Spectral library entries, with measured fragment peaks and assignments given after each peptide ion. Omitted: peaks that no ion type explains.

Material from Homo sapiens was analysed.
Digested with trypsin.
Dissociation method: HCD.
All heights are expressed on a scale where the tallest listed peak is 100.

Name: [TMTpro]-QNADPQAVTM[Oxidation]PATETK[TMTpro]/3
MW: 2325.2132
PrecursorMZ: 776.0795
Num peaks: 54
141.10 5 internal PA-CO
169.10 6 internal PA
183.11 1 internal VT-H2O
198.12 2 internal PQ-CO
201.12 1 internal VT
213.09 1 internal DP
226.12 26 internal PQ
231.08 1 internal TM[Oxidation]-H2O
245.10 2 internal M[Oxidation]P
249.09 3 internal TM[Oxidation]
252.13 3 internal PAT-H2O
254.15 3 internal AVT-H2O
270.14 4 internal PAT
272.16 1 internal AVT
297.16 12 internal PQA
305.22 6 intact tag
316.13 1 internal M[Oxidation]PA
341.14 3 internal DPQ
396.22 2 internal PQAV
399.19 1 internal PATE
412.18 1 internal ADPQ
417.18 1 internal TM[Oxidation]PA
433.27 6 b1
451.32 14 y1
466.77 4 y6-H2O^2
475.78 5 y6^2
547.32 7 b2
552.37 19 y2
590.36 2 a3
618.35 10 b3
663.40 2 y3-H2O
681.41 10 y3
716.35 3 b4-NH3
733.38 100 b4
740.39 1 y11-NH3^2
754.74 2 p-CH4SO^3
764.45 2 y4-H2O
765.44 1 y4-NH3
782.46 17 y4
830.43 3 b5
835.49 1 y5-H2O
853.49 7 y5
930.49 2 a6
932.54 4 y6-H2O
950.55 33 y6
958.49 14 b6
1001.54 2 a7
1012.50 1 b7-NH3
1029.53 10 b7
1033.59 2 y7-CH4SO
1128.60 5 b8
1134.63 3 y8-CH4SO
1211.63 2 b9-H2O
1229.65 2 b9
Confidence in the match: near certain, 99%

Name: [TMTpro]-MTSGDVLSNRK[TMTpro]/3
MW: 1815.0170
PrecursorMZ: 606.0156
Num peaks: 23
305.22 50 intact tag
408.26 11 a1
436.26 28 b1
451.32 47 y1
510.83 58 y6^2
537.30 13 b2
588.34 14 y8-NH3^2
590.40 8 y2-NH3
681.36 7 b4
683.36 7 b10^2
690.89 15 y10^2
704.44 12 y3-NH3
791.47 26 y4-NH3
796.38 100 b5
808.50 11 y4
895.45 32 b6
904.55 9 y5-NH3
921.58 11 y5
1008.54 11 b7
1020.65 14 y6
1192.69 12 y8
1279.73 18 y9
1380.78 27 y10
Confidence in the match: near certain, 99%

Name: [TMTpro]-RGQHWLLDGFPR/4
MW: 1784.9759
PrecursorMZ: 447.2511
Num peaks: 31
110.07 30 H immonium
112.09 2 R-NH3 immonium
120.08 29 F immonium
158.09 5 y1-NH3
159.09 100 W immonium
175.12 14 y1
201.12 2 internal LD-CO
229.12 2 internal LD
255.14 36 y2-NH3
261.82 2 b4^3
272.17 23 y2
286.14 2 internal LDG
305.22 9 intact tag
323.70 5 b3^2
323.85 11 b5^3
383.72 3 b4-NH3^2
392.23 79 b4^2
419.24 2 y3
476.26 49 y4
485.27 25 b5^2
541.81 8 b6^2
542.31 10 b6^2 isotope
591.29 31 y5
629.37 3 b3-NH3
646.40 5 b3
686.36 2 y6-H2O
704.37 17 y6
755.46 2 a4
766.42 2 b4-NH3
783.46 12 b4
817.46 3 y7
Confidence in the match: near certain, 99%

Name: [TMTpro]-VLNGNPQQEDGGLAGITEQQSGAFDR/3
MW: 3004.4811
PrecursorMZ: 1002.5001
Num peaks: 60
120.08 2 F immonium
175.12 25 y1
198.12 2 internal PQ-CO
213.09 2 internal TE-H2O
226.12 22 internal PQ
230.08 2 internal DGG
230.11 2 internal QE-CO
231.10 2 internal TE
240.10 4 internal QE-H2O
257.12 3 internal QQ
258.11 6 internal QE
290.15 4 y2
305.22 6 intact tag
354.18 14 internal PQQ
359.16 3 internal TEQ
376.29 8 a1
404.28 26 b1
420.19 2 y3-NH3
437.21 6 y3
483.22 7 internal PQQE
508.25 3 y4
517.37 13 b2
565.27 10 y5
598.25 7 internal PQQED
631.41 14 b3
652.30 17 y6
655.27 3 internal PQQEDG
688.43 15 b4
762.35 3 y7-H2O
763.34 3 y7-NH3
774.48 13 a5
780.36 9 y7
785.45 10 b5-NH3
802.47 100 b5
891.40 5 y8-NH3
899.53 2 b6
908.42 14 y8
999.59 3 a7
1010.56 3 b7-NH3
1020.45 2 y9-NH3
1027.58 16 b7
1037.46 9 y9
1121.49 3 y10-NH3
1138.51 29 y10
1155.64 4 b8
1251.59 6 y11
1252.60 6 y11 isotope
1284.69 3 b9
1291.59 3 y12-NH3
1308.61 27 y12
1309.62 30 y12 isotope
1362.64 2 y13-NH3
1379.65 18 y13
1380.66 19 y13 isotope
1492.74 2 y14
1513.75 2 b12
1606.78 5 y16
1607.78 7 y16 isotope
1721.81 3 y17
1722.81 4 y17 isotope
Confidence in the match: near certain, 99%

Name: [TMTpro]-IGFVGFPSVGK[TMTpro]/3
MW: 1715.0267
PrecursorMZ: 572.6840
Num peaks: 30
120.08 100 F immonium
157.10 15 internal VG
159.11 4 internal SV-CO
167.08 17 internal PS-H2O
169.10 1 internal SV-H2O
185.09 18 internal PS
187.11 1 internal SV
266.15 5 internal PSV-H2O
284.16 2 internal PSV
304.21 1 y3^2
305.22 6 intact tag
390.31 5 a1
396.25 8 y5^2
418.30 15 b1
451.32 10 y1
475.32 16 b2
508.34 65 y2
594.39 14 a3
607.41 25 y3
622.39 51 b3
676.43 3 y4-H2O
693.46 6 a4
694.44 31 y4
721.46 20 b4
773.48 2 y5-H2O
778.48 71 b5
791.49 22 y5
897.55 17 a6
925.55 16 b6
1091.62 2 b8-H2O
Confidence in the match: near certain, 99%

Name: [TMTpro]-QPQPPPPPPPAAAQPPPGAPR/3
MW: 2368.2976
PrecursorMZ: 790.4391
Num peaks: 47
226.12 29 internal PGA
240.13 3 internal PAA
255.14 3 y2-NH3
272.17 4 y2
297.67 4 y6^2
305.22 10 intact tag
323.17 3 internal PQP
337.19 3 internal PPAA
346.20 3 y7^2
363.20 3 internal PPPA
405.28 7 a1
408.22 2 internal PPAAA
433.27 99 b1
434.24 3 internal PPPAA
497.28 4 y5
530.33 6 b2
536.28 6 internal PPAAAQ
565.31 4 y12^2
577.31 4 y6-NH3
594.33 8 y6
613.83 33 y13^2
614.34 41 y13^2 isotope
630.39 16 a3
640.38 5 b3-H2O
658.38 100 b3
662.36 36 y14^2
674.36 8 y7-NH3
691.39 46 y7
710.89 18 y15^2
711.39 29 y15^2 isotope
755.44 6 b4
759.42 9 y16^2
759.91 11 y16^2 isotope
802.43 3 y8-NH3
819.44 5 y8
890.48 7 y9
961.52 5 y10
1032.56 4 y11
1129.61 23 y12
1130.61 26 y12 isotope
1209.64 2 y13-NH3
1226.66 30 y13
1227.66 38 y13 isotope
1323.71 28 y14
1324.71 42 y14 isotope
1420.77 18 y15
1517.82 8 y16
Confidence in the match: near certain, 99%